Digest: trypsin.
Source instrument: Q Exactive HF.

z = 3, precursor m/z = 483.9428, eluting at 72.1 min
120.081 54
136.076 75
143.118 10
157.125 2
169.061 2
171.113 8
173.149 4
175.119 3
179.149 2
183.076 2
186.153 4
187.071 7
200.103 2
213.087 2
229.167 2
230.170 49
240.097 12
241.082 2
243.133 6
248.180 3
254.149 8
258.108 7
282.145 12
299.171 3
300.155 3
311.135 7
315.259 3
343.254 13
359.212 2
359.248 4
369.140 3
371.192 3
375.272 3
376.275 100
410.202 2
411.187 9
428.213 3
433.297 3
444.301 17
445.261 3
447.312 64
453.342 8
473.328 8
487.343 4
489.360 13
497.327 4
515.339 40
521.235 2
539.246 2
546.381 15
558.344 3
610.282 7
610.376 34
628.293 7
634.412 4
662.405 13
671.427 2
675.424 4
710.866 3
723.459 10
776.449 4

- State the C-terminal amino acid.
  The residue is lysine (K).

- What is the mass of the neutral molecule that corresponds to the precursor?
  1448.807 Da, where the mass equals 3 times (m/z − 1.00728).

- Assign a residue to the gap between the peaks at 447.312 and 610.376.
  With a residue mass of 163.063, tyrosine (Y) matches the gap of 163.064.

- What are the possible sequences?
  EGLEQAVLYAK[TMT6plex] 99%

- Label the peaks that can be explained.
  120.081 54 none
136.076 75 Imm-Y
143.118 10 int GL-CO
157.125 2 none
169.061 2 b2-H2O
171.113 8 int GL
173.149 4 none
175.119 3 none
179.149 2 none
183.076 2 none
186.153 4 none
187.071 7 b2
200.103 2 int QA
213.087 2 none
229.167 2 none
230.170 49 tag ion
240.097 12 int EQ-H2O
241.082 2 none
243.133 6 int LE
248.180 3 none
254.149 8 none
258.108 7 int EQ
282.145 12 b3-H2O
299.171 3 int QAV
300.155 3 b3
311.135 7 none
315.259 3 none
343.254 13 none
359.212 2 none
359.248 4 y1-NH3
369.140 3 none
371.192 3 int LEQ
375.272 3 none
376.275 100 y1
410.202 2 none
411.187 9 b4-H2O
428.213 3 int GLEQ
433.297 3 none
444.301 17 none
445.261 3 none
447.312 64 y2
453.342 8 none
473.328 8 none
487.343 4 none
489.360 13 none
497.327 4 none
515.339 40 none
521.235 2 none
539.246 2 b5-H2O
546.381 15 none
558.344 3 none
610.282 7 b6-H2O
610.376 34 y3
628.293 7 b6
634.412 4 none
662.405 13 none
671.427 2 none
675.424 4 none
710.866 3 none
723.459 10 y4
776.449 4 none

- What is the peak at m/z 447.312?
  The peak at m/z 447.312 is assigned to y2, which represents the last 2 residues (AK), charge 1+.

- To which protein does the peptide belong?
  Putative hydroxypyruvate isomerase (Hyi, Q8R1F5), residues 88 to 98.